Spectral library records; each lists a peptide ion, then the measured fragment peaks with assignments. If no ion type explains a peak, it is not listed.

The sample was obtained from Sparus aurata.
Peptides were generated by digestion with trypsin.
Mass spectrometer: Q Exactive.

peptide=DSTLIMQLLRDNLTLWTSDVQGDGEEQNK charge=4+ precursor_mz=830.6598
<pre>
261.1552 → 18.28 y2;
286.1018 → 59.58 b3-H2O;
304.1127 → 29.44 b3;
372.1861 → 14.87 y3-NH3;
399.1859 → 35.46 b4-H2O;
417.1949 → 26.31 b4;
490.1925 → 13.29 int WTSD;
493.7108 → 11.32 y9-H2O 2+;
500.2462 → 12.80 y4-H2O;
518.2559 → 15.66 y4;
687.2813 → 11.16 y6-NH3;
704.3172 → 44.88 y6;
757.4011 → 13.26 b13 2+;
819.3464 → 23.21 y7;
876.3640 → 100.00 y8;
902.4684 → 14.22 b8;
986.4108 → 13.53 y9-H2O;
987.3959 → 64.89 y9-NH3;
1004.4222 → 45.43 y9;
1103.5040 → 17.48 y10;
1171.6488 → 12.10 b10;
1305.5471 → 15.27 y12;
1400.7073 → 13.31 b12;
1406.6008 → 12.64 y13;
1614.8434 → 13.87 b14;
1727.9208 → 17.81 b15
</pre>
Assignment confidence: 0.99

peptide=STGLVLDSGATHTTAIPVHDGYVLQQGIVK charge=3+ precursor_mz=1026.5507
<pre>
228.0967 → 73.05 b3-H2O;
239.1129 → 8.72 int TH;
246.1076 → 57.81 b3;
246.1805 → 31.88 y2;
270.1800 → 24.21 int GLV;
272.1594 → 16.96 int TGL;
331.1957 → 57.67 a4;
341.1812 → 25.85 b4-H2O;
359.1906 → 87.94 b4;
416.2847 → 17.37 y4;
430.2639 → 26.03 a5;
440.2486 → 21.35 b5-H2O;
449.2109 → 10.01 int PVHD;
458.2603 → 31.08 b5;
544.3454 → 13.90 y5;
672.4030 → 17.07 y6;
678.8645 → 47.34 y12 2+;
776.9272 → 56.59 y14 2+;
785.4865 → 19.60 y7;
1089.0820 → 18.77 y20 2+;
1104.6376 → 31.20 y10;
1188.1111 → 13.83 y23-NH3 2+;
1194.6251 → 55.86 b24-H2O 2+;
1219.6609 → 35.74 y11;
1254.1519 → 49.54 y24 2+;
1301.6848 → 14.64 y25-H2O 2+;
1310.6901 → 57.96 y25 2+;
1338.7094 → 18.69 y12-H2O;
1356.7201 → 43.55 y12;
1360.2233 → 18.48 y26 2+;
1455.7858 → 15.36 y13;
1525.7847 → 48.75 b16;
1552.8424 → 85.84 y14;
1553.8444 → 100.00 y14 iso1;
1721.9045 → 17.49 b18
</pre>
Assignment confidence: 0.99

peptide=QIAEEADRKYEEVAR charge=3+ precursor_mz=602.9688
<pre>
136.0750 → 3.89 imm. Y;
158.0916 → 1.79 y1-NH3;
173.0913 → 6.15 int AE-CO;
175.1180 → 13.49 y1;
201.0858 → 12.34 int AE;
201.1223 → 4.31 int EV-CO;
214.1537 → 27.49 a2;
224.1380 → 8.84 b2-H2O;
225.1220 → 3.24 b2-NH3;
229.1165 → 2.17 int EV;
242.1485 → 5.66 b2;
246.1544 → 1.98 y2;
259.0910 → 1.74 int EE;
295.1749 → 2.54 b3-H2O;
296.1590 → 6.22 b3-NH3;
330.1279 → 2.88 int AEE;
345.2226 → 6.05 y3;
424.2170 → 1.86 b4-H2O;
425.1988 → 1.77 b4-NH3;
474.2648 → 6.71 y4;
517.2720 → 1.67 y8-NH3 2+;
522.5871 → 4.12 y13 3+;
522.9212 → 5.00 y13 3+ iso1;
525.7854 → 20.35 y8 2+;
583.2981 → 5.10 y9 2+;
596.9641 → 55.08 prec-H2O 3+;
610.3061 → 1.84 y10-NH3 2+;
618.8167 → 20.13 y10 2+;
674.3319 → 4.43 y11-H2O 2+;
674.8314 → 4.94 y11-H2O 2+ iso1;
683.3373 → 32.71 y11 2+;
738.8532 → 5.83 y12-H2O 2+;
739.3591 → 6.02 y12-H2O 2+ iso1;
747.8583 → 24.60 y12 2+;
774.3702 → 3.45 y13-H2O 2+;
774.8679 → 6.77 y13-NH3 2+;
783.3766 → 100.00 y13 2+;
839.9179 → 8.17 y14 2+;
894.4628 → 4.71 y7
</pre>
Assignment confidence: 0.99

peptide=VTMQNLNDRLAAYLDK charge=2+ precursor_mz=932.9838
<pre>
129.1016 → 59.15 y1-H2O;
130.0856 → 46.33 y1-NH3;
136.0749 → 61.92 imm. Y;
147.1120 → 74.23 y1;
173.1274 → 29.72 a2;
183.1119 → 16.09 b2-H2O;
201.1222 → 40.64 b2;
235.1059 → 12.86 int AY;
244.1275 → 11.30 y2-H2O;
260.1049 → 26.48 int MQ;
262.1382 → 100.00 y2;
314.1516 → 18.16 b3-H2O;
375.2213 → 49.86 y3;
460.2198 → 10.27 b4;
538.2840 → 30.87 y4;
574.2620 → 10.33 b5;
609.3215 → 22.58 y5;
628.8203 → 11.12 b11 2+;
664.3377 → 16.73 b12 2+;
680.3575 → 13.55 y6;
758.8893 → 12.06 y13-NH3 2+;
767.4046 → 11.03 y13 2+;
801.3856 → 19.09 b7;
832.9189 → 33.79 y14 2+;
883.4431 → 19.06 y15 2+;
883.9441 → 25.50 y15 2+ iso1;
924.4604 → 36.94 prec-NH3 2+;
949.5422 → 24.41 y8;
1178.6097 → 28.20 y10;
1256.6360 → 27.60 b11;
1291.7006 → 15.04 y11;
1299.6748 → 15.44 a12;
1327.6753 → 51.60 b12;
1388.7101 → 9.29 y12-NH3;
1405.7325 → 29.40 y12;
1462.7438 → 22.49 a13;
1490.7321 → 32.37 b13;
1516.7609 → 10.81 y13-NH3;
1575.8153 → 21.01 a14;
1603.8148 → 25.25 b14;
1664.8228 → 10.08 y14;
1718.8378 → 25.43 b15
</pre>
Assignment confidence: 0.99